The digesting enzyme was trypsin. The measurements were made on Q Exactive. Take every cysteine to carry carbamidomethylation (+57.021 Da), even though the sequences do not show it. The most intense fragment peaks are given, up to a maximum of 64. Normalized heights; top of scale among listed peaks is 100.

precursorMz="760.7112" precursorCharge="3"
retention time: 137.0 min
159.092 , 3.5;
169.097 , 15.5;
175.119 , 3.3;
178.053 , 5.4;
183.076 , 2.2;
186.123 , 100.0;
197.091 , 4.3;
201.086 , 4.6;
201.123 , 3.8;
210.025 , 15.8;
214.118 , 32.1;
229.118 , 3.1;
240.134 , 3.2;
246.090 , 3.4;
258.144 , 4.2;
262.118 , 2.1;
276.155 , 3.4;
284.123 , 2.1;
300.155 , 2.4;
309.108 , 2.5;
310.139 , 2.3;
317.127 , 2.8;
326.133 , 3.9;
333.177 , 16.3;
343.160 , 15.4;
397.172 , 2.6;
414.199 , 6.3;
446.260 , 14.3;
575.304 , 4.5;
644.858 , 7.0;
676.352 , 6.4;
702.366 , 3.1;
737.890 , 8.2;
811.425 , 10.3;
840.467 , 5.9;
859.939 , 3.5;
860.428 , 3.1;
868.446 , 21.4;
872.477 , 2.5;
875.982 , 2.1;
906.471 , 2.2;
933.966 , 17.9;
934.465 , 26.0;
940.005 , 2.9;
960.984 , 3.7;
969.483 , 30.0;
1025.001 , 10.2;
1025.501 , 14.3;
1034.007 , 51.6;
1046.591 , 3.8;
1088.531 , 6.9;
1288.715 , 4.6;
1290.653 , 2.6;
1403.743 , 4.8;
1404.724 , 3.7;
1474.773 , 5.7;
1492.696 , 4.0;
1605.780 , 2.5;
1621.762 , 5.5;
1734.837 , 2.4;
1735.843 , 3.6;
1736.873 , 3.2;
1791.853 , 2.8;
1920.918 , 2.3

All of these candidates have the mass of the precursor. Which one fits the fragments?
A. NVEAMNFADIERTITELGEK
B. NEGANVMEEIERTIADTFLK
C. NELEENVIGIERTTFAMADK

NVEAMNFADIERTITELGEK, option A.

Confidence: very high
Fragment ions: 183.076 is int EA-H2O; 186.123 is a2; 197.091 is b2-NH3; 201.086 is int EA; 201.123 is int VE-CO; 214.118 is b2; 229.118 is int VE; 246.090 is int MN; 258.144 is y2-H2O; 262.118 is int NF; 276.155 is y2; 300.155 is int VEA; 317.127 is int AMN; 326.133 is b3-NH3; 333.177 is y3; 343.160 is b3; 397.172 is b4-NH3; 414.199 is b4; 446.260 is y4; 575.304 is y5; 644.858 is y11^2; 676.352 is y6; 702.366 is y12^2; 737.890 is y13^2; 811.425 is y14^2; 859.939 is y15-NH3^2; 868.446 is y15^2; 872.477 is y8-H2O; 933.966 is y16^2; 934.465 is y16^2 M+1; 969.483 is y17^2; 1025.001 is y18-H2O^2; 1025.501 is y18-NH3^2; 1034.007 is y18^2; 1046.591 is y9; 1288.715 is y11; 1403.743 is y12; 1474.773 is y13; 1920.918 is y17-NH3